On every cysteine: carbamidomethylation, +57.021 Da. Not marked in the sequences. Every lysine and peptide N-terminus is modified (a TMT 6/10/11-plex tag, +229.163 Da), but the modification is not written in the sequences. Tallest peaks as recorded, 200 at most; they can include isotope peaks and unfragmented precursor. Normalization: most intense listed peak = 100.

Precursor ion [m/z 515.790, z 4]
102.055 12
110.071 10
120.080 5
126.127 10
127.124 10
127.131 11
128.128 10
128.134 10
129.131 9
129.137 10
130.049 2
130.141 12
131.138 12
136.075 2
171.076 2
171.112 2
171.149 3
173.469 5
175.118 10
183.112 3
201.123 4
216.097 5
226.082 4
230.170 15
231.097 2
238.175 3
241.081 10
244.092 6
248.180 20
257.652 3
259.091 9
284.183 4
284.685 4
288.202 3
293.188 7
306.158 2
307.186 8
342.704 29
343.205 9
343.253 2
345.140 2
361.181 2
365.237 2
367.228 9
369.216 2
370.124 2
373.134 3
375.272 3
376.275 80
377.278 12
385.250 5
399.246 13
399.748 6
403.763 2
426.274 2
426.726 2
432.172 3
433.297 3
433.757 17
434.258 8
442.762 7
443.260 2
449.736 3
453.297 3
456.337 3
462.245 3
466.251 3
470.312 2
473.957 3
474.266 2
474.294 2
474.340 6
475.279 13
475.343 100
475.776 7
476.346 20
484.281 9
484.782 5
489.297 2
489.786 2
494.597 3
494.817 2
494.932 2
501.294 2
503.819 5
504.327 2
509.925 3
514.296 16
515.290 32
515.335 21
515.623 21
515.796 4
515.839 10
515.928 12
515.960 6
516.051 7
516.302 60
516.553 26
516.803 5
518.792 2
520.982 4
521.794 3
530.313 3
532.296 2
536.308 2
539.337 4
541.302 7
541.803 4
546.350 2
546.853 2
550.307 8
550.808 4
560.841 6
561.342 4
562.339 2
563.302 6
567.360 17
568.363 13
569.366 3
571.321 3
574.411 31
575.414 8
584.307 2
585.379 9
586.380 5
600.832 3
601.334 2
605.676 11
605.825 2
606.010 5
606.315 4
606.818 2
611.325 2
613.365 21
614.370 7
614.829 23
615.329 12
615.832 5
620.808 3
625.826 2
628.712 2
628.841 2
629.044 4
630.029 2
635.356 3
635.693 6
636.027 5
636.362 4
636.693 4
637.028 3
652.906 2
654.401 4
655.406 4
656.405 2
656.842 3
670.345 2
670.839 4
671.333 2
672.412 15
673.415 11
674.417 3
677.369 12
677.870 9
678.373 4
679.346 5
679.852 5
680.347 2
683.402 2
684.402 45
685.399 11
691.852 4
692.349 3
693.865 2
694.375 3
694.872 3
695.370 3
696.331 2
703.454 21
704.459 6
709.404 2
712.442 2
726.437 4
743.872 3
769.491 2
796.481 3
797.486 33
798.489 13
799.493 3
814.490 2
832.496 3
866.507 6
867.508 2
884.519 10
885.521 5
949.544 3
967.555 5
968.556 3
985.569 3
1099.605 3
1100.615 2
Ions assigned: [(376.28, "y1 +K"), (475.34, "y2 +V"), (238.18, "y2^2"), (574.41, "y3 +V"), (703.45, "y4 +E"), (832.50, "y5 +E"), (367.23, "b1 +H"), (257.65, "b2^2 +F"), (613.37, "b3 +V"), (307.19, "b3^2"), (684.40, "b4 +A"), (342.70, "b4^2"), (797.49, "b5 +L"), (399.25, "b5^2"), (884.52, "b6 +S"), (442.76, "b6^2"), (985.57, "b7 +T"), (1099.61, "b8 +N"), (550.31, "b8^2"), (614.83, "b9^2 +E"), (679.35, "b10^2 +E"), (743.87, "b11^2 +E"), (814.49, "y5-18"), (866.51, "b6-18"), (433.76, "b6-18^2"), (967.56, "b7-18"), (484.28, "b7-18^2"), (541.30, "b8-18^2"), (605.83, "b9-18^2"), (606.32, "b9-17^2"), (670.35, "b10-18^2"), (670.84, "b10-17^2"), (656.41, "a4"), (769.49, "a5"), (171.11, "int. VA"), (183.11, "int. LS-18"), (201.12, "int. LS"), (216.10, "int. TN"), (226.08, "int. NE-18"), (231.10, "int. EE-28"), (241.08, "int. EE-18"), (244.09, "int. NE"), (259.09, "int. EE"), (345.14, "int. TNE"), (373.13, "int. NEE"), (432.17, "int. STNE"), (102.06, "immonium E"), (110.07, "immonium H"), (120.08, "immonium F"), (230.17, "cleaved tag"), (126.13, "tag reporter"), (127.12, "tag reporter"), (127.13, "tag reporter"), (128.13, "tag reporter"), (128.13, "tag reporter"), (129.13, "tag reporter"), (129.14, "tag reporter"), (130.14, "tag reporter"), (131.14, "tag reporter"), (343.21, "b4^2 isotope"), (377.28, "y1 isotope"), (399.75, "b5^2 isotope"), (434.26, "b6-18^2 isotope"), (443.26, "b6^2 isotope"), (476.35, "y2 isotope"), (484.78, "b7-18^2 isotope"), (541.80, "b8-18^2 isotope"), (550.81, "b8^2 isotope"), (575.41, "y3 isotope"), (606.82, "b9-17^2 isotope"), (614.37, "b3 isotope"), (615.33, "b9^2 isotope"), (615.83, "b9^2 2nd isotope"), (679.85, "b10^2 isotope"), (680.35, "b10^2 2nd isotope"), (685.40, "b4 isotope"), (704.46, "y4 isotope"), (798.49, "b5 isotope"), (799.49, "b5 2nd isotope"), (867.51, "b6-18 isotope"), (885.52, "b6 isotope"), (968.56, "b7-18 isotope"), (1100.62, "b8 isotope")]
Best match: HFVALSTNEEEVVK
Reliability: firm, 99%
Alternative assignments: nothing close
PTMs: only the fixed ones | Elemental formula: C87[13C]8H152N20[15N]2O28 | Monoisotopic mass: 2059.1356 Da | Matched intensity: 57% | Cleavages seen: 13 of 13 | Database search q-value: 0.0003 | Source protein: Glucose-6-phosphate isomerase (CTHT_0035120, G0S6P5) | Residues: 253-266 | Species: Chaetomium thermophilum | Measured neutral mass: 2059.131 Da | Stretches of unproven order: none

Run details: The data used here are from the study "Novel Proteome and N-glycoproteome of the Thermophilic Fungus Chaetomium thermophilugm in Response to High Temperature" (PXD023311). The sample originates from Thermochaetoides thermophila. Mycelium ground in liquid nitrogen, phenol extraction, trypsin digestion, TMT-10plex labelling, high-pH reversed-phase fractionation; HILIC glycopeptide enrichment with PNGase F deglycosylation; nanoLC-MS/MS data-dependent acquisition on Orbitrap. Sample conditions: strain: CGMCC 3.17990; material: mycelium; medium: CCM medium; time: 3 days growth; temperature: 30, 50 and 55 °C mixed in one TMT set; fraction: 12. Digestion enzyme: trypsin. Setup: Q Exactive Plus, HCD.